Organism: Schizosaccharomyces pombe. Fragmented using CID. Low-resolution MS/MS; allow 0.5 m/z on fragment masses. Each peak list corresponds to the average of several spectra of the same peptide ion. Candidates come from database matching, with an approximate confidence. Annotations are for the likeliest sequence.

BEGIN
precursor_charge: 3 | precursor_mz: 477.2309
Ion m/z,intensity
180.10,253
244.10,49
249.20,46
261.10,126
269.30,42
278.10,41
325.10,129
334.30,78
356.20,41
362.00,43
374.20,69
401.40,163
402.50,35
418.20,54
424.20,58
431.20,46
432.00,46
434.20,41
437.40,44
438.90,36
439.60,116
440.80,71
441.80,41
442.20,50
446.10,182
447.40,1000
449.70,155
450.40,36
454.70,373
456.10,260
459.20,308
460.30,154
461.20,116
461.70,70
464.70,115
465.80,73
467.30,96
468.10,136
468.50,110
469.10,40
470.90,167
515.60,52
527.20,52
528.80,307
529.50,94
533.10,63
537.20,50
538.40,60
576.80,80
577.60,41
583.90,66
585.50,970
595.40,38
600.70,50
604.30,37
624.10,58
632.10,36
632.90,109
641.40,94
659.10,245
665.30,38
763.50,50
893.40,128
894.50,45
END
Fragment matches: y3 +PER 401.40, y4 +H 538.40, y5++ +E 334.30, y7 +PE 893.40, y7++ 447.40, y8++ +Y 528.80, y9++ +L 585.50, y10++ +M[Oxidation] 659.10, y10+++ 439.60, b2 +IM[Oxidation] 261.10, b3 +L 374.20, b4 +Y 537.20, b6 +PE 763.50, y5-H2O++ 325.10, b3-H2O 356.20, y3 isotope 402.50, y7 isotope 894.50
Candidates, best first:
* IM[Oxidation]LYPEEHPER: 99%
Calculated mass: 1428.6708 Da
Protein: SWI/SNF and RSC complexes subunit ssr3 (ssr3, Q9P7S3)
Position in protein: 195-205
Species: Schizosaccharomyces pombe